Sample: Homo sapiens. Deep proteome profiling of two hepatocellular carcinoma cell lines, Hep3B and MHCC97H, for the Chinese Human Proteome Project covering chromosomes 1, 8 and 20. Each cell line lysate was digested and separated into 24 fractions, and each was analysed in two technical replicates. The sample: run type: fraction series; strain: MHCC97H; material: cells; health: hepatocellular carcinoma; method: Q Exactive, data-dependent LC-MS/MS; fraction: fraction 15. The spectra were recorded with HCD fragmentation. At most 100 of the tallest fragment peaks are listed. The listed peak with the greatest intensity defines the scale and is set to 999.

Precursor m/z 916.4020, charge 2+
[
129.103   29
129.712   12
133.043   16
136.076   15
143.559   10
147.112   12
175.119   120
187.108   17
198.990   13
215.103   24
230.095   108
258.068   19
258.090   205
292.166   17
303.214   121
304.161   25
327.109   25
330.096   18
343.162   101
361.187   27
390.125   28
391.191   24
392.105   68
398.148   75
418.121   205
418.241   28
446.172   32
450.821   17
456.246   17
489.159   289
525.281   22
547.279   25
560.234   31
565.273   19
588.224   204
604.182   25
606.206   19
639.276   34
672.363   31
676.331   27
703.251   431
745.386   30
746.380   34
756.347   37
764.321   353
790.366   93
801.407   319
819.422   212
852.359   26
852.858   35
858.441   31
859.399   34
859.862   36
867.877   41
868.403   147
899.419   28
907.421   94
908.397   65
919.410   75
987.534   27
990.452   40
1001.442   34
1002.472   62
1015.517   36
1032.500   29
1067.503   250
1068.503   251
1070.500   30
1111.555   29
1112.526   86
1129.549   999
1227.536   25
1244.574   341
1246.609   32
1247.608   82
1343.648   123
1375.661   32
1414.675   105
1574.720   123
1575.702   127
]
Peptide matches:
1. PC[+57.0215]C[+57.0215]AVDPIENEEDRK (99%)
Theoretical neutral mass: 1830.7876 Da | Mass error: +1.0 ppm | Matched intensity: 56% | Bonds covered: 14 of 14 | Measured neutral mass: 1830.789 Da | Order taken from the database: none
What each peak is:
* 129.103 = y1-H2O
* 133.043 = immonium C(cam)
* 147.112 = y1
* 187.108 = int VD-CO
* 215.103 = int VD
* 230.095 = a2
* 258.090 = b2
* 303.214 = y2
* 390.125 = a3
* 392.105 = int C[+57.0215]C[+57.0215]A
* 418.121 = b3
* 418.241 = y3
* 446.172 = int C[+57.0215]AVD
* 489.159 = b4
* 547.279 = y4
* 560.234 = a5
* 565.273 = y9++
* 588.224 = b5
* 676.331 = y5
* 703.251 = b6
* 790.366 = y6
* 867.877 = y14++
* 919.410 = y7
* 1032.500 = y8
* 1111.555 = y9-H2O
* 1112.526 = y9-NH3
* 1129.549 = y9
* 1227.536 = y10-NH3
* 1244.574 = y10
* 1343.648 = y11
* 1414.675 = y12
* 1574.720 = y13